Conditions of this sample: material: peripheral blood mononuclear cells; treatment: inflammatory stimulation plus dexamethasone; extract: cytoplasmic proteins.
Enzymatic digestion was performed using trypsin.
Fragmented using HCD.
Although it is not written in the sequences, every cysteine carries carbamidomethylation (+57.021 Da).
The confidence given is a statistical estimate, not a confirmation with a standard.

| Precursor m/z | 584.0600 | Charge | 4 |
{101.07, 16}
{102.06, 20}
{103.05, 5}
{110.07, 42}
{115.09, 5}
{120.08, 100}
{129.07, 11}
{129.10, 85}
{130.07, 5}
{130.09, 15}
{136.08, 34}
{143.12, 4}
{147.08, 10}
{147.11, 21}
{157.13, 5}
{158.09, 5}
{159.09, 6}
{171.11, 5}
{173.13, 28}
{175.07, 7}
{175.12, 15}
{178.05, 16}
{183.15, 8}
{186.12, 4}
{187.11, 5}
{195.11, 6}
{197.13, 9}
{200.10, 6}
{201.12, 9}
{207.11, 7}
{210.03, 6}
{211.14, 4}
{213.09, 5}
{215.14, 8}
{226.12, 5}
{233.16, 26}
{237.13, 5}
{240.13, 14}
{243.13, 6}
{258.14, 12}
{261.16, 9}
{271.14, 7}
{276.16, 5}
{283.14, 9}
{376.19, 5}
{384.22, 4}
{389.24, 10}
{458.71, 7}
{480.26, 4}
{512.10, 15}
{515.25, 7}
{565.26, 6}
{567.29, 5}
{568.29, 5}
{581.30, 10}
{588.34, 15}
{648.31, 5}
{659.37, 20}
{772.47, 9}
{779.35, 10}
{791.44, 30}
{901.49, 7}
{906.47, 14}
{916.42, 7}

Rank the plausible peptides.
SSFKDVDHLFQKELAAQLEK
P(correct): 99%

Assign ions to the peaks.
  101.07 imm Q
  102.06 imm E
  110.07 imm H
  120.08 imm F
  129.10 y1-H2O
  130.09 y1-NH3
  147.08 a2
  147.11 y1
  175.07 b2
  258.14 y2-H2O
  271.14 internal AAQ
  276.16 y2
  384.22 internal LAAQ
  389.24 y3
  458.71 b8++
  515.25 b9++
  565.26 b5
  588.34 y5
  659.37 y6
  772.47 y7
  779.35 b7
  901.49 y8
  916.42 b8